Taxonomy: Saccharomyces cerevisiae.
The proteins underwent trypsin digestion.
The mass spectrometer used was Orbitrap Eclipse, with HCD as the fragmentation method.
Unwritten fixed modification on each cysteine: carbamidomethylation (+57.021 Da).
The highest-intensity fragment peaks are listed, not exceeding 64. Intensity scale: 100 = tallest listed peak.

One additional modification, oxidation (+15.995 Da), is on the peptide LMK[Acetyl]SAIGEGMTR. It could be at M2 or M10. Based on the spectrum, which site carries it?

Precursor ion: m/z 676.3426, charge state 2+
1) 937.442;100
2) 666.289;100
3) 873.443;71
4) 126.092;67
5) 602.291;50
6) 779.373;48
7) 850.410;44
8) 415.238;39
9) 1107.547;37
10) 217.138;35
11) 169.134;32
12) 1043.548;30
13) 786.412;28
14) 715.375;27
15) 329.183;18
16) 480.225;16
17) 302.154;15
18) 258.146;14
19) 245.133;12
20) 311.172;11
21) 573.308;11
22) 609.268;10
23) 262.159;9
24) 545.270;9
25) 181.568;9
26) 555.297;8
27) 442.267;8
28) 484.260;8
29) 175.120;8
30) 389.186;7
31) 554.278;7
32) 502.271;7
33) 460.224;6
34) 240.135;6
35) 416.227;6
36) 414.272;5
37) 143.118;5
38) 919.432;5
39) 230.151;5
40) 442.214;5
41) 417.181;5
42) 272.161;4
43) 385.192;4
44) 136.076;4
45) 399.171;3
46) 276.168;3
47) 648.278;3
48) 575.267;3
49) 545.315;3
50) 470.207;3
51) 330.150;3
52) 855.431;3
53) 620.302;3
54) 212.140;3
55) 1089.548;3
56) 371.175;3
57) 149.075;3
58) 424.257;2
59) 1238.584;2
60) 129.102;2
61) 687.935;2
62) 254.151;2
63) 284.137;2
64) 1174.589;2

M10 is the modified position, so the peptide reads LMK[Acetyl]SAIGEGM[Oxidation]TR. Checked against y6 at 666.289, y7 at 779.373 and y9 at 937.442: M10 fits, no fit for M2.

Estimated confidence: near certain, 99%
Ions assigned: y1 (175.12); y2 (276.17); y4 (480.23); y5 (609.27); y6 (666.29); y7 (779.37); y8 (850.41); y9 (937.44); y10 (1107.55); y10++ (554.28); y11 (1238.58); b2 (245.13); b3 (415.24); b4 (502.27); b5 (573.31); y4-CH4SO (416.23); y6-CH4SO (602.29); y6-H2O (648.28); y7-CH4SO (715.38); y8-CH4SO (786.41); y9-CH4SO (873.44); y9-H2O (919.43); y9-H2O++ (460.22); y10-CH4SO (1043.55); y10-H2O (1089.55); y10-H2O++ (545.27); y11-CH4SO (1174.59); b4-H2O (484.26); b5-H2O (555.30); b8-NH3 (855.43); a2 (217.14); a5 (545.32); K[Acetyl]S-CO internal (230.15); K[Acetyl]S-H2O internal (240.14); SAI-H2O internal (254.15); K[Acetyl]S internal (258.15); SAI internal (272.16); MK[Acetyl] internal (302.15); K[Acetyl]SA-H2O internal (311.17); K[Acetyl]SA internal (329.18); MK[Acetyl]S-H2O internal (371.18); MK[Acetyl]S internal (389.19); K[Acetyl]SAI internal (442.27); immonium K(ac)-NH3 (126.09); immonium K(ac) (143.12)